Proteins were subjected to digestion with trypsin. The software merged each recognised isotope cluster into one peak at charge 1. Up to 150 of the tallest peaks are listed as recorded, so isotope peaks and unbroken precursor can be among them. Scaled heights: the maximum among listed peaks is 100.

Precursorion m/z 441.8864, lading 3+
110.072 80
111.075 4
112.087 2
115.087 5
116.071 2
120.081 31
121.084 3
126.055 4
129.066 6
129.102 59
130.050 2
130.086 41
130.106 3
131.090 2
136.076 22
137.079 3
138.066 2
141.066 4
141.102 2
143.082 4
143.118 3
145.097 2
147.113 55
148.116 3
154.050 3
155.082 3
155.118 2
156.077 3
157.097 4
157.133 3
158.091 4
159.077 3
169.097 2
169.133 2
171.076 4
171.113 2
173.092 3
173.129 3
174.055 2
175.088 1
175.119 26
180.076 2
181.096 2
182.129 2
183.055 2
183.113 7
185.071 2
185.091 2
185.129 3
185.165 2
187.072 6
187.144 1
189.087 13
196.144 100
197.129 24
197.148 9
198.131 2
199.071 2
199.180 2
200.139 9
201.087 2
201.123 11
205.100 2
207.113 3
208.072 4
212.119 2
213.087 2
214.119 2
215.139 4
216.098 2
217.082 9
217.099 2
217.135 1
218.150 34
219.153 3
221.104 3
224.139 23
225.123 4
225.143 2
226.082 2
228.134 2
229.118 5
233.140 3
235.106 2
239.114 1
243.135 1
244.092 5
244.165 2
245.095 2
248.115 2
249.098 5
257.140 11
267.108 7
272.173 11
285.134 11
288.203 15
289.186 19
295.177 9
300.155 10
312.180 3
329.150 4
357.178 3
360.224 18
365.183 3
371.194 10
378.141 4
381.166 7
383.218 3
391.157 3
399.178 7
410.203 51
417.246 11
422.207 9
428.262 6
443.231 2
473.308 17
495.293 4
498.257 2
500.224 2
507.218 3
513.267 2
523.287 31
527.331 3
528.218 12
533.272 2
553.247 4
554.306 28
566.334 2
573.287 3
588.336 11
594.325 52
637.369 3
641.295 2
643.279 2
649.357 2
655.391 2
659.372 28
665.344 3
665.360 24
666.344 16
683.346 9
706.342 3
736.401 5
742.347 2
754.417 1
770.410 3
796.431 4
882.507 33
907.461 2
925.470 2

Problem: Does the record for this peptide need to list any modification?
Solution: No, there is none to report.

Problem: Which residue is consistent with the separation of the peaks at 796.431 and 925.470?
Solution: The distance between the peaks is 129.039, which fits the residue mass of glutamate (E), 129.043.

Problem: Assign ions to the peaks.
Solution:
- H immonium, 110.072
- H immonium+i, 111.075
- R-NH3 immonium, 112.087
- F immonium, 120.081
- F immonium+i, 121.084
- y1-NH3, 158.091
- y1, 175.119
- a2, 257.140
- b2, 285.134
- y2, 288.203
- int NEL, 357.178
- b3-H2O, 381.166
- b3, 399.178
- y3, 417.246
- a4, 500.224
- b4, 528.218
- y4, 554.306
- y5-H2O, 665.344
- y5, 683.346
- y6, 796.431
- y7-H2O, 907.461
- y7, 925.470

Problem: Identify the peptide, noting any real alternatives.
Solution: HFNELEHELR
Confidence: 0.99

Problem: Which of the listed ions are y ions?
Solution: y1, y2, y3, y4, y5, y6 and y7.

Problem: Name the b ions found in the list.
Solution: b2, b3 and b4.

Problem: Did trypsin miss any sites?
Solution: Zero missed sites.